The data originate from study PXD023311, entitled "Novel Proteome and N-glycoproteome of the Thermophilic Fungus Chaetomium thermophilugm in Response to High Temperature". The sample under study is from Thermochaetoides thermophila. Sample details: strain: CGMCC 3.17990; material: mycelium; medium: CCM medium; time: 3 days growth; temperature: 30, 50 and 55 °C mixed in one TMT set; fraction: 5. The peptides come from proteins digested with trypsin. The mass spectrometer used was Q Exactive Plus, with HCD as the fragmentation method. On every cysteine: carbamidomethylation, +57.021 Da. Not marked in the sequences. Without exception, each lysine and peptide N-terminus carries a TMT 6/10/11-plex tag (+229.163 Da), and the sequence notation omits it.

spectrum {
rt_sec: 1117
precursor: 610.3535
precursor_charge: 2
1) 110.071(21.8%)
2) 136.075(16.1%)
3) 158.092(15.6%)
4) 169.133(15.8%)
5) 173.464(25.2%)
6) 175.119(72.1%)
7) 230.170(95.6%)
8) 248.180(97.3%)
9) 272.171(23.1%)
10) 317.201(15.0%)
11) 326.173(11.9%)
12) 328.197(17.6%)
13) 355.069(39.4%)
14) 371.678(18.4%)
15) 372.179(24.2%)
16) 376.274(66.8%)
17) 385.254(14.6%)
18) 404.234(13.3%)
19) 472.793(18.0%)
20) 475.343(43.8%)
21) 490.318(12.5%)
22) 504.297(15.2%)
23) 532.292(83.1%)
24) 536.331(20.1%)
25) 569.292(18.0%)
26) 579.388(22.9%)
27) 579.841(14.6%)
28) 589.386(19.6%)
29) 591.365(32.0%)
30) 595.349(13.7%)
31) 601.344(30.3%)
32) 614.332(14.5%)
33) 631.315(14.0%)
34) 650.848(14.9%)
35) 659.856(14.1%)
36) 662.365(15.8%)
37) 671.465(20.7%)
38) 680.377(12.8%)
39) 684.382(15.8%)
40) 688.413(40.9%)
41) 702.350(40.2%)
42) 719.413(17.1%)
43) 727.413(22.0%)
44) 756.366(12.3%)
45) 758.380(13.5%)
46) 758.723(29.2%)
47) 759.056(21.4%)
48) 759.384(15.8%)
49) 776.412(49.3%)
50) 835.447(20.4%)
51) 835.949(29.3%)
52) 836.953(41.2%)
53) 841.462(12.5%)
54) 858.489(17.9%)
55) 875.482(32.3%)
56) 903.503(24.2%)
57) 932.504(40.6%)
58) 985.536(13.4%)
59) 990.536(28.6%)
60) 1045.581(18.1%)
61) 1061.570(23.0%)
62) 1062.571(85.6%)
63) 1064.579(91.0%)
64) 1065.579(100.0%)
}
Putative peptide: SSQPFVGLR
Confidence in the match: 99%
Modifications: only the fixed ones
Formula: C52[13C]4H91N14[15N]O15
Monoisotopic mass: 1218.6924 Da
Intensity explained: 32%
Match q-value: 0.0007
From protein: Myotubularin phosphatase domain-containing protein (CTHT_0026370, G0S6I8)
Species: Chaetomium thermophilum
Order not shown by the fragments: none
Interpreted peaks: 158.092 y1-NH3+, 175.119 y1+, 230.170 tag ion, 317.201 b1+, 328.197 y3-NH3+, 404.234 b2+, 504.297 a3+, 532.292 b3+, 591.365 y5+, 601.344 precursor-H2O++, 688.413 y6+, 759.384 b5-NH3+, 776.412 b5+, 875.482 b6+, 903.503 y8+, 932.504 b7+, 1045.581 b8+